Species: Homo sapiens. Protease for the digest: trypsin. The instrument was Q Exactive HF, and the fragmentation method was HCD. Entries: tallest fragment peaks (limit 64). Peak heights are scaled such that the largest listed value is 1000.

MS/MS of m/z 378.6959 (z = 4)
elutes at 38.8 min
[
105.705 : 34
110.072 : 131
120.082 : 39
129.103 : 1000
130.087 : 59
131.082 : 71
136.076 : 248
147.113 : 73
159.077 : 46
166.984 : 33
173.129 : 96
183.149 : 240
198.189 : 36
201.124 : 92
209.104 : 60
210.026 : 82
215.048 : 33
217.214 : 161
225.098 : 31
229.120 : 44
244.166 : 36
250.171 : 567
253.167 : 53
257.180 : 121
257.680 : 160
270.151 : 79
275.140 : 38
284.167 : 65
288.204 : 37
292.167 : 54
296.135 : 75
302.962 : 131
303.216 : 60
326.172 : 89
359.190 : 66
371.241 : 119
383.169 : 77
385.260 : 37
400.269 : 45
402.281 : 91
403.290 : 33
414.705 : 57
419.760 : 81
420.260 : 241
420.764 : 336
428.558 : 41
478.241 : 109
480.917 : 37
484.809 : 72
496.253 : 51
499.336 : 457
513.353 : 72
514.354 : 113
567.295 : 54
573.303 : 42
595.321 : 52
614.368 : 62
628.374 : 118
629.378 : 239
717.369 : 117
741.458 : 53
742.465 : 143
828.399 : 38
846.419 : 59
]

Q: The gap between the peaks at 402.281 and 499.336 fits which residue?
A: A residue mass of 97.053, that of proline (P), matches the observed gap of 97.055.

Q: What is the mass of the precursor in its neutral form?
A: Using (m/z − 1.00728) × 4, the mass is 1510.754 Da.

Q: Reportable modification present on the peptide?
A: No modification to report.

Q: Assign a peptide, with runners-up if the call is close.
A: ASAHSIVECDPVRK [confident, 99%]

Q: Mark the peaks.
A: [(110.072, "imm. H"), (129.103, "y1-H2O"), (130.087, "y1-NH3"), (131.082, "a2"), (147.113, "y1"), (159.077, "b2"), (250.171, "y4^2"), (275.140, "b6-H2O^2"), (296.135, "internal SAH"), (303.216, "y2"), (359.190, "y6^2"), (383.169, "internal SAHS"), (385.260, "y3-NH3"), (402.281, "y3"), (414.705, "y7-H2O^2"), (480.917, "y13^3"), (499.336, "y4"), (567.295, "b6"), (573.303, "y10^2"), (614.368, "y5"), (717.369, "y6"), (828.399, "y7-H2O"), (846.419, "y7")]